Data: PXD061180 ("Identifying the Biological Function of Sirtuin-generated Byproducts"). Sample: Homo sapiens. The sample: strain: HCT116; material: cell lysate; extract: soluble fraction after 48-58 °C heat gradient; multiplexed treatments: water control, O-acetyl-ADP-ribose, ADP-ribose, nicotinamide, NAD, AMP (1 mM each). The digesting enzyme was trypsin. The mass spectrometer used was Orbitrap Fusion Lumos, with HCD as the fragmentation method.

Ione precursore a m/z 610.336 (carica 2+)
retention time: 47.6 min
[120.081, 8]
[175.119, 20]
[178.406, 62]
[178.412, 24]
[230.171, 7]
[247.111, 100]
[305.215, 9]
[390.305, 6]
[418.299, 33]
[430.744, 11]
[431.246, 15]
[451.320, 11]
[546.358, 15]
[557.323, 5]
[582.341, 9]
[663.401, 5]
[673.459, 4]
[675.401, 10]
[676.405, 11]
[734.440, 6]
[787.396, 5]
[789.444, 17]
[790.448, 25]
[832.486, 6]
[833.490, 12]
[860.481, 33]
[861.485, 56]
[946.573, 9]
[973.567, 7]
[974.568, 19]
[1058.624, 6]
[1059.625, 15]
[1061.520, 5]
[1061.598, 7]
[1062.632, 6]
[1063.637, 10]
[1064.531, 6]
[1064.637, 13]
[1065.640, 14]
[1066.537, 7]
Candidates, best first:
- (tmtpro)-IQENALPM [0.99]
Elemental formula: C47[13C]7H91N11[15N]2O16S
Calculated monoisotopic mass: 1218.6603 Da
Cleavages seen: 6 of 7
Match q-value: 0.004
Protein: ATP-dependent RNA helicase DDX19A (DDX19A, Q9NUU7)
Taxon: Homo sapiens
Cleavage: one end was not made by the enzyme
Residues whose order the peaks leave open: P7-M8
Ions assigned: y2 at 247.111 | b1 at 418.299 | b5 at 860.481 | b4 at 789.444 | b2 at 546.358 | b3 at 675.401 | whole tag at 305.215 | b6 at 973.567 | a5 at 832.486 | a1 at 390.305